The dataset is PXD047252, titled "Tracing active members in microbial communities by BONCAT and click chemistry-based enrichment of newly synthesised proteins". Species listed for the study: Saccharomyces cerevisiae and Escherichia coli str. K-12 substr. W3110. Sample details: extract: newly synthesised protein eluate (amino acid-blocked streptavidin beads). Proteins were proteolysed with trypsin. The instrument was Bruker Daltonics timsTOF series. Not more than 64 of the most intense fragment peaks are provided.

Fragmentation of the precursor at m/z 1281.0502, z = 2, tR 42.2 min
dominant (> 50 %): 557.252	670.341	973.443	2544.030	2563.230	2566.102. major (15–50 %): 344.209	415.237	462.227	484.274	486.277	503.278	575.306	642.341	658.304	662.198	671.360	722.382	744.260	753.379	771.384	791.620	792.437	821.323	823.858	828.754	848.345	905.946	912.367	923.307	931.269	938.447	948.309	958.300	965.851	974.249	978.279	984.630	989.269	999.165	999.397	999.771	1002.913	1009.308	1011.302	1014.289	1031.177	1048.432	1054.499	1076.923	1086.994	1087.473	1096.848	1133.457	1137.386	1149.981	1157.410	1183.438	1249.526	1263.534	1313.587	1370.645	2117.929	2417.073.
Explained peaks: y4+ at 462.227, b6+ at 557.252, y5+ at 575.306, a7+ at 642.341, b7+ at 670.341, y6+ at 722.382, b8-H2O+ at 753.379, b8+ at 771.384, y8+ at 938.447, b10+ at 973.443, y17++ at 1002.913, b11+ at 1133.457, y11+ at 1313.587, y18+ at 2117.929
Shortlist:
- ADAADLITSDC(cam)DPYDSEFITGER: 99%
PTMs: carbamidomethylation on C11
Elemental formula: C107H161N27O44S
Cleavages seen: 11 of 22
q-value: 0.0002
Protein match: Isocitrate lyase (aceA, P0A9G6)
Residues: 235-257
Neutral mass: 2560.086 Da
Residues the ladder does not order: A1-D5, S9-D10, P13-D15, S16-E17, T20-R23